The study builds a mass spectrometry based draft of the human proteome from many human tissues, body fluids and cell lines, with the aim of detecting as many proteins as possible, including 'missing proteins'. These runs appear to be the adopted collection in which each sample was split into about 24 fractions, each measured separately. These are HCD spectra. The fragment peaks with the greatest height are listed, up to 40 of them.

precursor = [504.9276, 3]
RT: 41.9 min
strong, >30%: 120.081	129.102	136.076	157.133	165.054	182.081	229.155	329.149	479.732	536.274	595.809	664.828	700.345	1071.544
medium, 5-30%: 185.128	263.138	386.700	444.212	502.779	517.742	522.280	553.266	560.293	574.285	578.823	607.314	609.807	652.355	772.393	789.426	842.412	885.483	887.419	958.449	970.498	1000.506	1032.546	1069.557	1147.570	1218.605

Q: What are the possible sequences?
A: IADGSVKREDIFY
How sure: very strong, 99%

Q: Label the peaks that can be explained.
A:
imm. F 120.081
b10++ 536.274
y1 182.081
y12++ 700.345
imm. Y 136.076
a2 157.133
y2 329.149
b10 1071.544
y11++ 664.828
b2 185.128
b5 444.212
y10++ 607.314
y7 970.498
y8 1069.557